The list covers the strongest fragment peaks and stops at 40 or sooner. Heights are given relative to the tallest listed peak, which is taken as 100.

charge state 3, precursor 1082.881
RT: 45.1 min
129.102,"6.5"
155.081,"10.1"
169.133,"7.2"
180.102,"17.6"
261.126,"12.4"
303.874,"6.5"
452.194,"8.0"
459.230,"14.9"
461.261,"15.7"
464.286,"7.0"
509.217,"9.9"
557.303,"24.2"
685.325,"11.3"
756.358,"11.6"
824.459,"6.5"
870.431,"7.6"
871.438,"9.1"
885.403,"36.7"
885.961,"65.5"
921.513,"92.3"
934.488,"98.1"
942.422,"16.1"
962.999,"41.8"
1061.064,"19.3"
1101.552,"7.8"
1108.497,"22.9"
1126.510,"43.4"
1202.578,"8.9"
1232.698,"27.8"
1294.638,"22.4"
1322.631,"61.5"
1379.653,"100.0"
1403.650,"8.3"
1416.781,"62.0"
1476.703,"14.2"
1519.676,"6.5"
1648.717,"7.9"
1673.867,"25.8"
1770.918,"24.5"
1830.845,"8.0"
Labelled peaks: 557.303: y5, 824.459: y8 +GPL, 921.513: y9 +P, 461.261: y9++, 1232.698: y12 +PTI, 1416.781: y14 +PS, 1673.867: y16 +PC(cam), 1770.918: y17 +P, 885.961: y17++, 934.488: y18++ +P, 962.999: y19++ +G, 1061.064: y21++ +PV, 459.230: b5, 685.325: b7 +PE, 756.358: b8 +A, 885.403: b9 +E, 942.422: b10 +G, 1126.510: b12 +PS, 1322.631: b14 +PV, 1379.653: b15 +G, 1476.703: b16 +P, 1830.845: b19 +PPC(cam), 1108.497: b12-H2O, 1294.638: a14, 155.081: int GP, 452.194: int PPPC(cam)
Assignment: RGSGTPEAEGPSPVGPPPC(cam)PSPTIPGPLPTPSR
Match probability: 0.90
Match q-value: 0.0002

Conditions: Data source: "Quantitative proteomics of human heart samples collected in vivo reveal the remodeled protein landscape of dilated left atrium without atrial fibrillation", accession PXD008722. Source organism: Homo sapiens. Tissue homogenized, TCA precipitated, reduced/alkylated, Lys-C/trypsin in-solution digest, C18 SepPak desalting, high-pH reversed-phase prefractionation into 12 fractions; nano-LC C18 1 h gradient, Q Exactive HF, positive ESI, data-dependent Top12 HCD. The sample: material: right atrium biopsy; clinical group: mitral valve regurgitation; fraction: 8. The digestion used trypsin. The fragmentation method was HCD.